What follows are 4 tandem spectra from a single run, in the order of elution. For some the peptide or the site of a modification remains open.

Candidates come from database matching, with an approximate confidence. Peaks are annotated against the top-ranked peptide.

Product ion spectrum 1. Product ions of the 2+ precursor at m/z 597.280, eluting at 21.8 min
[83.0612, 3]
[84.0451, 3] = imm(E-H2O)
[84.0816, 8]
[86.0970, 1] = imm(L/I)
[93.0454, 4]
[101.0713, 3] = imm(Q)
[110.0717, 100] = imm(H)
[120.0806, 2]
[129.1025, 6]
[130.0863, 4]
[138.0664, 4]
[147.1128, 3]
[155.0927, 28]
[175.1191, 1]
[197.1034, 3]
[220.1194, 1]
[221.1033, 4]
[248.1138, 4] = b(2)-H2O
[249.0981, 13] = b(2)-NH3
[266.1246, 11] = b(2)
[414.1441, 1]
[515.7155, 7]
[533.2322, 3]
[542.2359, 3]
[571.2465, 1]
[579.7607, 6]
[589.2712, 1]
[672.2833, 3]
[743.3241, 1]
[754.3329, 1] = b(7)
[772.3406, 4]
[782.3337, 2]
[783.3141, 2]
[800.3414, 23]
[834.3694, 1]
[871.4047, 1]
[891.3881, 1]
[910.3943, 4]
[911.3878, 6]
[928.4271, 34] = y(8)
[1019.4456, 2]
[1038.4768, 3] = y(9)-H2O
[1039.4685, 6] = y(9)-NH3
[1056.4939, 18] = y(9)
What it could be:
  HQISSSNEC[Carbamidomethyl]K[Label:2H(4)], very low

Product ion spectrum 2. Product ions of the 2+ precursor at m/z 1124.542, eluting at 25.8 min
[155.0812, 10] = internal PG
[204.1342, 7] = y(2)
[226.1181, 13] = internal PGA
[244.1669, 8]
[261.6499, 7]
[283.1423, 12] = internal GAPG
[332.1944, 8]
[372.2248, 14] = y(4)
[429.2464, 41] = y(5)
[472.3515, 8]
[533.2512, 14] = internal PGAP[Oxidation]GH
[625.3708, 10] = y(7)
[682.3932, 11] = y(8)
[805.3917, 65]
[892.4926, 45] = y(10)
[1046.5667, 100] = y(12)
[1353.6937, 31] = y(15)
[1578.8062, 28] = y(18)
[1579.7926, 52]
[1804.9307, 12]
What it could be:
  GENGSPGAPGAP[Oxidation]GHPGPP[Oxidation]GPVGPAGK, very low

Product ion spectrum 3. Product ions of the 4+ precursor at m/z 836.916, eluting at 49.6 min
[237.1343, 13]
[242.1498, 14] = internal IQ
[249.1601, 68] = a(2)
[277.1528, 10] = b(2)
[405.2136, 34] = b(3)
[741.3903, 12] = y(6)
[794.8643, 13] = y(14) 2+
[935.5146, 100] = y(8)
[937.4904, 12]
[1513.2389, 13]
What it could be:
  YIQVVYLHNNNISVVGSSDFC[Carbamidomethyl]PPGHNTK[Carbamidomethyl]K, very low
  YIQVVYLHNNNISVVGSSDFC[Carbamidomethyl]PPGH[Carbamidomethyl]NTKK, very low
The site of the modification is ambiguous.

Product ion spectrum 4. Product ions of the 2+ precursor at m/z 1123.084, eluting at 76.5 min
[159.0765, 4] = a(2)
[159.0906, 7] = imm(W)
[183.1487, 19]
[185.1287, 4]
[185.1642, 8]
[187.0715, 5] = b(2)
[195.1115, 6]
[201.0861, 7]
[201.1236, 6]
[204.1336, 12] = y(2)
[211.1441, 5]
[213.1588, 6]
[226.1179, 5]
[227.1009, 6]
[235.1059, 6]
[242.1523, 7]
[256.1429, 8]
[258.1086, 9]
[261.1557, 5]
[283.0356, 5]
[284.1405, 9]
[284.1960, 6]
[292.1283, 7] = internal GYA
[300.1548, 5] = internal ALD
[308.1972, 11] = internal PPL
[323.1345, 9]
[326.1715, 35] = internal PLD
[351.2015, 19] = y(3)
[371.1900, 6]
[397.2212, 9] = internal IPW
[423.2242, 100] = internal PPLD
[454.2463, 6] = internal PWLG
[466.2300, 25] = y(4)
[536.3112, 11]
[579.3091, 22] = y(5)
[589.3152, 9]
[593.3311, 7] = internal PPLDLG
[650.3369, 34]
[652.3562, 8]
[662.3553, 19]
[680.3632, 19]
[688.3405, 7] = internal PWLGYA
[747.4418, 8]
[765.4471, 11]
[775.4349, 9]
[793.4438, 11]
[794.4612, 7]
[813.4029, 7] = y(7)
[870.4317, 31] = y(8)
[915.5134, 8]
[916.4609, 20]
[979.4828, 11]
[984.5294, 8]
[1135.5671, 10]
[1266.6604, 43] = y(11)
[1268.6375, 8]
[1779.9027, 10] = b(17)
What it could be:
  GEPPLDLGSIPWLGYALDFGK, fairly high
PTMs: none
Cleavages seen: 8 of 20
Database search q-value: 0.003
Residues the ladder does not order: G1-E2, P3-I10, P11-L13, Y15-A16, G20-K21

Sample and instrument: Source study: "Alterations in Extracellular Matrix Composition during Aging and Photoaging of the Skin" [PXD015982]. Species sampled: Homo sapiens. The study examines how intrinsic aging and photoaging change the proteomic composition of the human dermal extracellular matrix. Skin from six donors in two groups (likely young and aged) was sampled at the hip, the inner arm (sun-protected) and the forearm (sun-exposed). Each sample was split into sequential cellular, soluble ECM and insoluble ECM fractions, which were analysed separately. The sample: material: skin, inner arm (sun-protected); extract: cellular fraction (NaCl/CHAPS). Proteolysis was carried out with trypsin. The experiment used LTQ Orbitrap Velos as its mass spectrometer.